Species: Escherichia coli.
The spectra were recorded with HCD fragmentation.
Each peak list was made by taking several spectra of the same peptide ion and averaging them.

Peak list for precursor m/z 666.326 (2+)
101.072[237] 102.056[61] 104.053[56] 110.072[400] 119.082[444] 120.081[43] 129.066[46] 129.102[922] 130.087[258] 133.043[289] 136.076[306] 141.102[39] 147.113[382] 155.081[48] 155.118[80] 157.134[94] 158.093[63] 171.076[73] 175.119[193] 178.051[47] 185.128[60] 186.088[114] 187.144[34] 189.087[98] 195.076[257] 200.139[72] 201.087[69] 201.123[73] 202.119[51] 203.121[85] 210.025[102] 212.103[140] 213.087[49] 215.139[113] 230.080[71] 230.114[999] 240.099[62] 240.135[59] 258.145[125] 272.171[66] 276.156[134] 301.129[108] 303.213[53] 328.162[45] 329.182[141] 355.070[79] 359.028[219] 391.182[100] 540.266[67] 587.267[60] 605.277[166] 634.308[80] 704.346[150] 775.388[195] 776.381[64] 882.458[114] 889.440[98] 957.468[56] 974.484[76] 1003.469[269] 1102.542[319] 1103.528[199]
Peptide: TQVNNAVS[+27.9949]VDEK
Confidence in the match: confident
Modified residues: formylation on S8
Calculated mass: 1330.6365 Da
Share of listed intensity explained: 53%
Cleavages seen: 8 of 11
Protein match: PTS system mannose-specific EIIAB component (manX, P69797)
Marked peaks:
101.072[237] [Imm-Q] 102.056[61] [Imm-E] 104.053[56] [none] 110.072[400] [none] 119.082[444] [none] 120.081[43] [none] 129.066[46] [none] 129.102[922] [y1-H2O] 130.087[258] [y1-NH3] 133.043[289] [none] 136.076[306] [none] 141.102[39] [none] 147.113[382] [y1] 155.081[48] [none] 155.118[80] [none] 157.134[94] [none] 158.093[63] [none] 171.076[73] [none] 175.119[193] [none] 178.051[47] [none] 185.128[60] [none] 186.088[114] [none] 187.144[34] [none] 189.087[98] [none] 195.076[257] [none] 200.139[72] [none] 201.087[69] [none] 201.123[73] [none] 202.119[51] [a2] 203.121[85] [none] 210.025[102] [none] 212.103[140] [b2-H2O] 213.087[49] [b2-NH3] 215.139[113] [none] 230.080[71] [none] 230.114[999] [b2] 240.099[62] [none] 240.135[59] [none] 258.145[125] [y2-H2O] 272.171[66] [none] 276.156[134] [y2] 301.129[108] [none] 303.213[53] [none] 328.162[45] [internal VNN] 329.182[141] [b3] 355.070[79] [none] 359.028[219] [none] 391.182[100] [y3] 540.266[67] [none] 587.267[60] [y5-H2O] 605.277[166] [y5] 634.308[80] [none] 704.346[150] [y6] 775.388[195] [y7] 776.381[64] [y7 isotope] 882.458[114] [none] 889.440[98] [none] 957.468[56] [none] 974.484[76] [none] 1003.469[269] [y9] 1102.542[319] [y10] 1103.528[199] [y10 isotope]